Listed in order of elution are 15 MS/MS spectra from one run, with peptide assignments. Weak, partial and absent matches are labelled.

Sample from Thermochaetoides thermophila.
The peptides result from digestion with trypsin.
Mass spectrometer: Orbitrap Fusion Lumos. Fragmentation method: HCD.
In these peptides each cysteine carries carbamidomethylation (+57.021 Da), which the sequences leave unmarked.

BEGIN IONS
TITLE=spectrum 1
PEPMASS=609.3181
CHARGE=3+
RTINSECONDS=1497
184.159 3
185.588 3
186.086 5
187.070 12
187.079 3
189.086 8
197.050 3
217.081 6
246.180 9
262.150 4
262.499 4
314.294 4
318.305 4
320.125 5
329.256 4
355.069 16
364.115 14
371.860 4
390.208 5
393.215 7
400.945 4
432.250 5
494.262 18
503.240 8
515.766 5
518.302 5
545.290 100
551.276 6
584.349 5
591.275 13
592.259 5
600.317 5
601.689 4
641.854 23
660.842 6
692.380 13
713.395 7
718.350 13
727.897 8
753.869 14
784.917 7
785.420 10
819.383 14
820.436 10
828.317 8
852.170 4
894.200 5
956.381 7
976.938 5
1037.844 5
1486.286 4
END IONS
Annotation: 246.180 [y2 +VK], 641.854 [y12++], 692.380 [y13++ +T], 727.897 [y14++ +A], 784.917 [y15++ +N], 820.436 [y16++ +A], 187.070 [b2 +GE], 785.420 [y15++ 13C]
Peptide: GEANATPVSRPTNGEVVK, probability 90%
Calculated mass: 1824.9330 Da; Bonds covered: 6 of 17; Organism: Chaetomium thermophilum

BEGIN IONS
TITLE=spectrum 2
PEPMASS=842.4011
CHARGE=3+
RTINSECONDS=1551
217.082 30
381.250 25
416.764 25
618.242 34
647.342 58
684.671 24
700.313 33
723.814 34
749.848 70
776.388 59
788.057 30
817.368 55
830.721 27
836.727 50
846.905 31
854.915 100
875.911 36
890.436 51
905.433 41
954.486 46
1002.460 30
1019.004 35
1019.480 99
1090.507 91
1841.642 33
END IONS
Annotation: 647.342 [y7], 776.388 [y8 +E], 905.433 [y9 +E], 1019.480 [y10 +N], 1090.507 [y11 +A], 700.313 [y14++ +GDH], 749.848 [y15++ +V], 854.915 [y17++ +PI], 890.436 [y18++ +A], 954.486 [y19++ +K], 1019.004 [y20++ +E], 618.242 [b6], 817.368 [b8 +KA], 836.727 [precursor-NH3+++], 217.082 [int. TD], 381.250 [int. APIV]
Peptide: NGTDTEKAPIVGDHANEESGSVAAR, probability 90%
Calculated mass: 2524.1790 Da; Bonds covered: 11 of 24; Organism: Chaetomium thermophilum

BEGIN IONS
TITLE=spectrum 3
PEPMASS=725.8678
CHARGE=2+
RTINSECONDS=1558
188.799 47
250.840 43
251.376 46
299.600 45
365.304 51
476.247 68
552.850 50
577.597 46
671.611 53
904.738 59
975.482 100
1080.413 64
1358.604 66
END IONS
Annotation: 476.247 [y4], 975.482 [b8]
Peptide: VTVFRQEDEATR, probability 60%

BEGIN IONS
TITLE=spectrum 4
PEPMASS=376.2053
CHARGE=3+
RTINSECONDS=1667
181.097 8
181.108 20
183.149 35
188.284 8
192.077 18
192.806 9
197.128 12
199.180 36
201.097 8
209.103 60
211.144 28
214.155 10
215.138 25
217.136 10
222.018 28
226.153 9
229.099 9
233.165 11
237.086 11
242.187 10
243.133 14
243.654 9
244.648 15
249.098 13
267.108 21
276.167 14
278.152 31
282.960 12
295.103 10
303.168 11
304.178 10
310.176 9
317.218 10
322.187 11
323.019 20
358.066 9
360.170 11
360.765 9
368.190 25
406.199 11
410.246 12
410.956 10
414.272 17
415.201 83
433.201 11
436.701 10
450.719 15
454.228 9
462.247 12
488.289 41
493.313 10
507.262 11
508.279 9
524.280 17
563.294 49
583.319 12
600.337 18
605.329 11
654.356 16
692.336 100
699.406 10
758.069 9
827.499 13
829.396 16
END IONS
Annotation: 276.167 [y2 +TR], 462.247 [y3 +W], 563.294 [y4 +T], 692.336 [y5 +E], 829.396 [y6 +H], 415.201 [y6++], 450.719 [y7++ +A], 507.262 [y8++ +L], 406.199 [y6-H2O++], 199.180 [a2], 322.187 [int. LAH]
Peptide: LLAHETWTR, probability 99%
Calculated mass: 1125.5931 Da; Bonds covered: 7 of 8; Organism: Chaetomium thermophilum

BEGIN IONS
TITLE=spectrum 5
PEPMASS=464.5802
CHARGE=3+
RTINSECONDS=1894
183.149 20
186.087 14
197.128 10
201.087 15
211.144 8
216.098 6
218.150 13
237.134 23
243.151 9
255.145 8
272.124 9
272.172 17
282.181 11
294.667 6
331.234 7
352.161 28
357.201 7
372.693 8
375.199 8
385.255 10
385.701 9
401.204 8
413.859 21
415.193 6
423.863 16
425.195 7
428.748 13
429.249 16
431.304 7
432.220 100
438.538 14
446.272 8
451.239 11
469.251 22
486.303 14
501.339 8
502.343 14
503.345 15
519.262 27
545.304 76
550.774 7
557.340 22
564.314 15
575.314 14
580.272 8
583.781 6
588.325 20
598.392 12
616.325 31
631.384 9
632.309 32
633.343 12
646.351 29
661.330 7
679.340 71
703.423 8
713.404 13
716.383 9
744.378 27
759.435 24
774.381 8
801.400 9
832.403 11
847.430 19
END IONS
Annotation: 375.199 [y3 +AER], 432.220 [y4 +G], 545.304 [y5 +L], 357.201 [y7++ +PA], 237.134 [b2 +VH], 352.161 [b3 +D], 564.314 [b5 +IV], 679.340 [b6 +D], 847.430 [b8 +PA], 415.193 [y4-NH3], 661.330 [b6-H2O], 282.181 [int. PAL]
Peptide: VHDIVDPALGAER, probability 99%
Calculated mass: 1390.7205 Da; Bonds covered: 7 of 12; Organism: Chaetomium thermophilum

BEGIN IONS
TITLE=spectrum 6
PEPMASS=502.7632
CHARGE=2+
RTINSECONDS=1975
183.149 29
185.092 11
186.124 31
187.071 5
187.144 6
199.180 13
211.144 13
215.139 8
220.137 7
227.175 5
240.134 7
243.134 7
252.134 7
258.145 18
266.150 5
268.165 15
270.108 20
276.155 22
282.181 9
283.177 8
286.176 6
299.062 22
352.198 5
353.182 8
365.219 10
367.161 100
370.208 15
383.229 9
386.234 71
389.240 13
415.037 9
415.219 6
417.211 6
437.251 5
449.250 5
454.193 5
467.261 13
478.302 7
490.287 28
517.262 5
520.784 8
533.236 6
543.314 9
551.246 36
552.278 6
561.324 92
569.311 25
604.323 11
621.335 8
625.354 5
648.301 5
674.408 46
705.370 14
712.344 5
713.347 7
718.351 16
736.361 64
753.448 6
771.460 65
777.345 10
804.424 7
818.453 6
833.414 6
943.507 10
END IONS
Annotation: 604.323 [y5], 705.370 [y6 +T], 818.453 [y7 +L], 187.071 [b2 +GE]
Peptide: GELTCIVGR, probability 90%
Calculated mass: 1003.5121 Da; Bonds covered: 3 of 8; Organism: Chaetomium thermophilum
Apparently also in the isolation window: GKPSPPGDPLATIEK [z=3] - 186.124 [b2], 276.155 [y2], 283.177 [b3], 370.208 [b4], 389.240 [y3], 467.261 [b5], 490.287 [y4], 561.324 [y5], 621.335 [b7], 674.408 [y6], 736.361 [b8], 771.460 [y7], 833.414 [b9], 943.507 [y9]

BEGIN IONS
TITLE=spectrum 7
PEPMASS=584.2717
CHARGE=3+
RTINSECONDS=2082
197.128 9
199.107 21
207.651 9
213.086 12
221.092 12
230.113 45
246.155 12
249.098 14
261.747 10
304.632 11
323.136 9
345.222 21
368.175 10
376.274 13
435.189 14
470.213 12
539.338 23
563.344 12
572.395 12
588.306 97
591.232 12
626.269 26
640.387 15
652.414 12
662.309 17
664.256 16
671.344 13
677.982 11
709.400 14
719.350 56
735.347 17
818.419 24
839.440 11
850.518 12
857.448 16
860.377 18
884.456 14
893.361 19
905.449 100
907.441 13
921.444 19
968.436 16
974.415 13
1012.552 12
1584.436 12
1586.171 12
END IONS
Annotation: 246.155 [y2 +AR], 345.222 [y3 +V], 588.306 [y5 +NE], 735.347 [y6 +M[+15.9949]], 368.175 [y6++], 921.444 [y8 +SV], 470.213 [b4], 671.344 [y6-CH4SO], 857.448 [y8-CH4SO], 249.098 [b2-NH3]
Peptide: QHGFCSISVM[+15.9949]NEVAR, probability 90%
Calculated mass: 1749.7927 Da; Bonds covered: 6 of 14; Organism: Chaetomium thermophilum

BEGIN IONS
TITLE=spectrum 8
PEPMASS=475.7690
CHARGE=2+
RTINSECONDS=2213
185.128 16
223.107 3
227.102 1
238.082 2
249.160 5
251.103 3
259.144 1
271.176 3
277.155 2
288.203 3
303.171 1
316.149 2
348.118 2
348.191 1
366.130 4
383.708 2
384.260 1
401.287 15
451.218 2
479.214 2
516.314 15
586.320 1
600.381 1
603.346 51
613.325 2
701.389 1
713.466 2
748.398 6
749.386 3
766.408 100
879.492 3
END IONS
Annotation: 288.203 [y2 +IR], 401.287 [y3 +I], 516.314 [y4 +D], 603.346 [y5 +S], 766.408 [y6 +Y], 383.708 [y6++], 879.492 [y7 +L], 185.128 [b2 +AL], 348.191 [b3 +Y], 271.176 [y2-NH3], 384.260 [y3-NH3], 586.320 [y5-NH3], 748.398 [y6-H2O], 749.386 [y6-NH3], 223.107 [int. YS-CO], 249.160 [int. LY-CO], 251.103 [int. YS], 277.155 [int. LY], 316.149 [int. SDI], 348.118 [int. YSD-H2O], 366.130 [int. YSD], 479.214 [int. LYSD]
Peptide: ALYSDIIR, probability 99%
Calculated mass: 949.5233 Da; Bonds covered: 6 of 7; Organism: Chaetomium thermophilum

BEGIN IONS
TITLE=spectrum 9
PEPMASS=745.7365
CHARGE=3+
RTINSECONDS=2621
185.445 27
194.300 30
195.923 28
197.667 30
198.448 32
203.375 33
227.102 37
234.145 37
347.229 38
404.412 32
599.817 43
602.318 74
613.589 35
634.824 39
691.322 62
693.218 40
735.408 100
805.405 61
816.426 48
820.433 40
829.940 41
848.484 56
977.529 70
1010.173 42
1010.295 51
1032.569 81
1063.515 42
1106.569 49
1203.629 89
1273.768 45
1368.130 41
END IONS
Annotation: 234.145 [y2 +SK], 347.229 [y3 +L], 735.408 [y7], 848.484 [y8 +I], 977.529 [y9 +E], 1106.569 [y10 +E], 1203.629 [y11 +P], 602.318 [y11++], 1032.569 [b9], 829.940 [b15++], 227.102 [int. PE]
Peptide: VKGEEKIFTPEEISAMVLSK, probability 90%
Calculated mass: 2234.1868 Da; Bonds covered: 8 of 19; Organism: Chaetomium thermophilum

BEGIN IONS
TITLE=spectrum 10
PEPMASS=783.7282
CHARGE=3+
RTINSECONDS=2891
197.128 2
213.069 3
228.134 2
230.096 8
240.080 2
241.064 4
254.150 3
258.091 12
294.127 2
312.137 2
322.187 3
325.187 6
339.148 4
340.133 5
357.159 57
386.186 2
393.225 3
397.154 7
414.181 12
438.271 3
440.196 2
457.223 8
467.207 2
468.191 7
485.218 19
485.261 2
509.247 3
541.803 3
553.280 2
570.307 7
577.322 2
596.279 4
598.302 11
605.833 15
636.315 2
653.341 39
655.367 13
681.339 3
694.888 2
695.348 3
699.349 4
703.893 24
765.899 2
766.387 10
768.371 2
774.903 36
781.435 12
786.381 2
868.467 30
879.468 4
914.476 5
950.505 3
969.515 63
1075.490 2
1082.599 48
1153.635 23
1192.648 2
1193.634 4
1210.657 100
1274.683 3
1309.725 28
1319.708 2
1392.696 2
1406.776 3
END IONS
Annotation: 509.247 [y5], 596.279 [y6 +S], 695.348 [y7 +V], 766.387 [y8 +A], 879.468 [y9 +I], 950.505 [y10 +A], 1274.683 [y13 +PNI], 1075.490 [b11]
Peptide: SVSSGDDLSNLPNIAIAVSGGGYR, probability 90%
Calculated mass: 2348.1608 Da; Bonds covered: 7 of 23; Organism: Chaetomium thermophilum

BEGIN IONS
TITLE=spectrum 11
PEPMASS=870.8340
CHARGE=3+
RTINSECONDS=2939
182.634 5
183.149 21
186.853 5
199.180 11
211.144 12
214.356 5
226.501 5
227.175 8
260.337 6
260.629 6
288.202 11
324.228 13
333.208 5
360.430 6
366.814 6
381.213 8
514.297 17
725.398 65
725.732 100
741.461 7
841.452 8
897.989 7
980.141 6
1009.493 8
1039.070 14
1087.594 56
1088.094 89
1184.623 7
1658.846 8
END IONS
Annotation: 288.202 [y2 +LR], 514.297 [y4 +PE], 741.461 [y6 +KV], 1184.623 [y11], 1039.070 [y21++], 1087.594 [y22++ +P], 227.175 [b2 +LL], 324.228 [b3 +P], 199.180 [a2], 381.213 [int. PPSV], 1088.094 [y22++ 13C]
Peptide: LLPIPPSVLGGPLATGEAADKVPELR, probability 90%
Calculated mass: 2609.4792 Da; Bonds covered: 8 of 25; Organism: Chaetomium thermophilum

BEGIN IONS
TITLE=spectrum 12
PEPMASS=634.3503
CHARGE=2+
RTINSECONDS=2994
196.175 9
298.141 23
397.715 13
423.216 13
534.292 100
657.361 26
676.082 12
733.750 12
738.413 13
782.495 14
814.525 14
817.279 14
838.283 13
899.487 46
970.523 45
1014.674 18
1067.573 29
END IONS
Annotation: 657.361 [y5], 899.487 [y7 +EI], 970.523 [y8 +A], 1067.573 [y9 +P], 534.292 [y9++], 298.141 [int. PAE]
Peptide: LSPAEIYSLFK, probability 90%
Calculated mass: 1266.6860 Da; Bonds covered: 4 of 10; Organism: Chaetomium thermophilum

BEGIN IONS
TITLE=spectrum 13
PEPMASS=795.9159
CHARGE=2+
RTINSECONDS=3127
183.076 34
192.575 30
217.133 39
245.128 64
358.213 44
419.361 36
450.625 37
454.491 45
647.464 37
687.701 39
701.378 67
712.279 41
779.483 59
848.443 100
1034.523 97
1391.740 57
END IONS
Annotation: 701.378 [y6], 848.443 [y7 +F], 1034.523 [y8 +W], 1391.740 [y11 +PFL], 183.076 [b2-NH3], 217.133 [int. PF-CO], 245.128 [int. PF], 358.213 [int. PFL]
Peptide: AQPFLWFPCGIVR, probability 90%
Calculated mass: 1589.8177 Da; Bonds covered: 4 of 12; Organism: Chaetomium thermophilum

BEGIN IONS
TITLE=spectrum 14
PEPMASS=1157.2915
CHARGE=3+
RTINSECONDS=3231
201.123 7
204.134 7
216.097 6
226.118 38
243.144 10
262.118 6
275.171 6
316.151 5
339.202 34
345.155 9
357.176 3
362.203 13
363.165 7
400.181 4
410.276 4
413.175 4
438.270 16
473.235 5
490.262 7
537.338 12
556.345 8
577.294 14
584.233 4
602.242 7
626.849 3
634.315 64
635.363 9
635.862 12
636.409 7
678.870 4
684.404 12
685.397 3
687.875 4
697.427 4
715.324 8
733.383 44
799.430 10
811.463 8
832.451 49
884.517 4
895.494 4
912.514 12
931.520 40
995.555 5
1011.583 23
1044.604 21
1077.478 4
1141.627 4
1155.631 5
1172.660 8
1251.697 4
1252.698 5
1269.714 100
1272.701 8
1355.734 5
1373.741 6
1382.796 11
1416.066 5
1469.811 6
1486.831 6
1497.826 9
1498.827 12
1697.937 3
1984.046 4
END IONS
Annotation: 204.134 [y2 +GK], 275.171 [y3 +A], 362.203 [y4 +S], 490.262 [y5 +Q], 577.294 [y6 +S], 634.315 [y7 +G], 733.383 [y8 +V], 832.451 [y9 +V], 931.520 [y10 +V], 1044.604 [y11 +I], 1172.660 [y12 +Q], 1269.714 [y13 +P], 635.363 [y13++], 1382.796 [y14 +L], 1497.826 [y15 +D], 1697.937 [y17 +SL], 1984.046 [y20 +GND], 201.123 [b2 +TV], 556.345 [b5 +NKL], 684.404 [b6 +Q], 799.430 [b7 +D], 912.514 [b8 +L], 1011.583 [b9 +V], 1272.701 [b11 +FN], 1373.741 [b12 +T], 1486.831 [b13 +I], 473.235 [y5-NH3], 1155.631 [y12-NH3], 1251.697 [y13-H2O], 1252.698 [y13-NH3], 626.849 [y13-NH3++], 895.494 [b8-NH3], 1141.627 [b10-NH3], 1355.734 [b12-H2O], 1469.811 [b13-NH3], 884.517 [a8], 216.097 [int. NT], 226.118 [int. PQ], 243.144 [int. NK], 262.118 [int. FN], 316.151 [int. DSL], 339.202 [int. LPQ], 345.155 [int. FNT-H2O], 357.176 [int. LQD], 363.165 [int. FNT], 400.181 [int. IGND], 438.270 [int. PQIV], 537.338 [int. PQIVV], 636.409 [int. PQIVVV], 635.862 [y13++ 13C], 1498.827 [y15 13C]
Peptide: TVNKLQDLVFNTIGNDSLDLPQIVVVGSQSAGK, probability 99%
Calculated mass: 3468.8464 Da; Bonds covered: 24 of 32; Organism: Chaetomium thermophilum

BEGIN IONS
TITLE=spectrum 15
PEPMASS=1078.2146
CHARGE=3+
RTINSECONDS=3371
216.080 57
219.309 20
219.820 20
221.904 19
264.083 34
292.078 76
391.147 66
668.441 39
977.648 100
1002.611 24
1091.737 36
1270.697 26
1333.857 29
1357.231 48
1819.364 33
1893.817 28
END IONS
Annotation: 668.441 [y6], 977.648 [y9 +PVL], 1333.857 [y12 +DKL], 292.078 [b2 +CM], 391.147 [b3 +V], 264.083 [a2]
Peptide: CMVMTAGEFDALSDEEIDKLPVLPLVIAR, probability 60%